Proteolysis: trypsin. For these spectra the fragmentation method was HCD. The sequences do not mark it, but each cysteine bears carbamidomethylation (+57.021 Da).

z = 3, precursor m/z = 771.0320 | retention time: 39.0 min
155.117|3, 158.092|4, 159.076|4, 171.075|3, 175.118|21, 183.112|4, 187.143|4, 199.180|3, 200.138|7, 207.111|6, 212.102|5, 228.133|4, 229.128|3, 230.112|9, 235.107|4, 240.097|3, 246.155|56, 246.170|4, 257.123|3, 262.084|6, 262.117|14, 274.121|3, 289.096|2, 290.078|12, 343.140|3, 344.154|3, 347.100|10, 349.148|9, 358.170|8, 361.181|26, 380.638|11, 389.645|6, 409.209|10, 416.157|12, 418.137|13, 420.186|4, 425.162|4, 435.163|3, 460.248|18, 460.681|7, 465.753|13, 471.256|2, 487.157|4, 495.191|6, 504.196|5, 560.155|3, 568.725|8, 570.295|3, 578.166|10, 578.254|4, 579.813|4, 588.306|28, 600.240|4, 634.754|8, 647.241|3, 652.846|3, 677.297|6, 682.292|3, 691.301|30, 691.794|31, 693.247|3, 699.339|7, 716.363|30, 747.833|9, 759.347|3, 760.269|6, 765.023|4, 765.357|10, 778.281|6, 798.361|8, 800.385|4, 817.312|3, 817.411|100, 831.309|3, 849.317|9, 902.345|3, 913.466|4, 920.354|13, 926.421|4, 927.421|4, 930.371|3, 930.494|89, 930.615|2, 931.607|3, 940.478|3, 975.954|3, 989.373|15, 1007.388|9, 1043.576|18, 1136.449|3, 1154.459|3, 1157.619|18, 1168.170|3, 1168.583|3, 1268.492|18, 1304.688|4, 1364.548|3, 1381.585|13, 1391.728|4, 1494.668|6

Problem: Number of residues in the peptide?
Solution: Number of residues: 21.

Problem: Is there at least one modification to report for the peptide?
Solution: Modifications to report: none.

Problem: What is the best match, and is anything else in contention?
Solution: CEGACISAASFNIITQQVDAR - confident

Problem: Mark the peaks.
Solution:
817.411: y7
930.494: y8
246.155: y2
716.363: y6
588.306: y5
361.181: y3
175.118: y1
1157.619: y10
1043.576: y9
460.248: y4
1268.492: b12
989.373: b10-H2O
262.117: internal-FN
1381.585: b13
418.137: b4
465.753: y8++
920.354: b9
290.078: b2
578.166: b5
347.100: b3
409.209: y7++
765.357: precursor-NH3+++
230.112: internal-TQ
849.317: b8
1007.388: b10
349.148: internal-SFN
358.170: internal-TQQ
200.138: internal-NI-CO
699.339: y6-NH3
1494.668: b14
207.111: internal-SF-CO
262.084: a2
760.269: b7-H2O
778.281: b7
212.102: internal-TQ-H2O
159.076: internal-SA
913.466: y8-NH3
228.133: internal-NI
765.023: precursor-H2O+++
1304.688: y11
800.385: y7-NH3
158.092: y1-NH3
235.107: internal-SF
420.186: internal-ASFN
1391.728: y12
570.295: y5-H2O
229.128: y2-NH3
257.123: internal-QQ
1136.449: b11-H2O
831.309: b8-H2O
902.345: b9-H2O
274.121: internal-CI
560.155: b5-H2O
1364.548: b13-NH3
1154.459: b11
344.154: y3-NH3
652.846: y11++
471.256: internal-ITQQ
289.096: internal-GAC

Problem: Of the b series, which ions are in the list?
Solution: b2, b3, b4, b5, b7, b8, b9, b10, b11, b12, b13 and b14.

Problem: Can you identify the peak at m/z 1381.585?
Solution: Ion b13 is the peak at m/z 1381.585: the first 13 residues (CEGACISAASFNI), charge 1+.

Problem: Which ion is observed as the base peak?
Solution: m/z 817.411 = y7; the last 7 residues (TQQVDAR), charge 1+.

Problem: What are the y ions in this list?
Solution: y1, y2, y3, y4, y5, y6, y7, y8, y9, y10, y11 and y12.